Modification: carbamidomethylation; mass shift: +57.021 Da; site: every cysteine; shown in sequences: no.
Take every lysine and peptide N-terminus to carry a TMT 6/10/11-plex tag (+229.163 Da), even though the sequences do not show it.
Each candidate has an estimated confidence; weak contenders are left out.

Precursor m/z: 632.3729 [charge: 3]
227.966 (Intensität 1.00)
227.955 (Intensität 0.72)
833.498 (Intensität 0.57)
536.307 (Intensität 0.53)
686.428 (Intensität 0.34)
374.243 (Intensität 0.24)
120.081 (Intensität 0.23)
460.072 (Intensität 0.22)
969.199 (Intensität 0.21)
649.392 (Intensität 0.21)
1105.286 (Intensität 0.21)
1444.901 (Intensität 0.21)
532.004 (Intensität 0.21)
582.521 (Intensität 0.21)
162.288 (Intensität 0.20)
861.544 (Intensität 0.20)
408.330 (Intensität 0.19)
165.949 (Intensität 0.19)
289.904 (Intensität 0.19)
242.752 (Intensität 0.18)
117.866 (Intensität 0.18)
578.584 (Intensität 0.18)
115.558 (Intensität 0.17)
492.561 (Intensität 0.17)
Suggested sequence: TLIEFIAQTICK
How sure: high, 90%
Monoisotopic mass: 1894.1004 Da
Matched intensity: 27%
Residues whose order the peaks leave open: T1-E4, I6-T9, C11-K12
Fragment annotation:
- immonium F, 120.08
- y2, 536.31
- y3, 649.39
- b4, 686.43
- b5, 833.50

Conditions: organism=Drosophila melanogaster. Experimental condition: material: embryos; time: 18-24 h after egg laying; extract: anti-HA immunoprecipitation; mixed conditions: BRWD3-HA IP and Oregon-R control IP, 3 replicates each. Enzymatic digestion was performed using trypsin. Spectra from Orbitrap Fusion, fragmentation method HCD.